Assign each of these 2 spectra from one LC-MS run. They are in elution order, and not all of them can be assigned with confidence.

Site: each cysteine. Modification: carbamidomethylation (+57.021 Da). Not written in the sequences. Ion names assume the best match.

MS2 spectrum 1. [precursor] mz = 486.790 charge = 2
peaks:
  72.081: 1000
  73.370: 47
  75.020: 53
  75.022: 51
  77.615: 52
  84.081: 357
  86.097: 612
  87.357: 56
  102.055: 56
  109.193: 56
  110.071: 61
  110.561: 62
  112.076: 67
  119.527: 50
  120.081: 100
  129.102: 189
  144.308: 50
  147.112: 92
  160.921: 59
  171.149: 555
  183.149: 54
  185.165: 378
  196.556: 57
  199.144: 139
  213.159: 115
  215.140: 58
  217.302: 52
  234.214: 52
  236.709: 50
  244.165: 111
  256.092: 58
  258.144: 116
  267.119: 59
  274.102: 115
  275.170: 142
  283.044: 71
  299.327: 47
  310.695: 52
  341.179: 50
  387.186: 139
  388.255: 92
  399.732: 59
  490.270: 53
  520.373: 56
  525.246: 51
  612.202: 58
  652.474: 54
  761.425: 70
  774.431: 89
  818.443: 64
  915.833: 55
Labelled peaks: 147.112 y_1 +K, 275.170 y_2 +Q, 388.255 y_3 +I, 774.431 y_7, 199.144 b_2 +VV, 129.102 y_1-H2O, 258.144 y_2-NH3, 171.149 a_2, 256.092 int. GSE-H2O, 274.102 int. GSE, 387.186 int. GSEL, 72.081 immonium V, 84.081 immonium K-NH3, 86.097 immonium L/I, 102.055 immonium E
Ranking:
* VVGSELIQK, probability 55%
Measured neutral mass: 971.565 Da

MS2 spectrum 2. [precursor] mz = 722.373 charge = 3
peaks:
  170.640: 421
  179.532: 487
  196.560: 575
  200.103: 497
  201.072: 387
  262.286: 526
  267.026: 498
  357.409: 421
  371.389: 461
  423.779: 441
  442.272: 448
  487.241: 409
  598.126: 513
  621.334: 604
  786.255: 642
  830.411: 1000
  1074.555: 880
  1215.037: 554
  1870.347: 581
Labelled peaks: 621.334 y_5, 1074.555 b_10
Ranking:
* GRVFEVSLADLQNDEVAFR, probability 60%
Measured neutral mass: 2164.097 Da

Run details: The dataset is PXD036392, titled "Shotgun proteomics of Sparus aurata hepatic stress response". Organism: Sparus aurata. Label-free shotgun proteomics of gilthead seabream liver to characterise the hepatic stress response. Three separate trials (overcrowding, repeated net handling with air exposure, and hypoxia) each compared a control group with a challenged group in triplicate tanks, with two fish sampled per tank. Sample details: material: liver; trial: overcrowding; time: 54 days. Enzyme: trypsin. MS instrument: Q Exactive.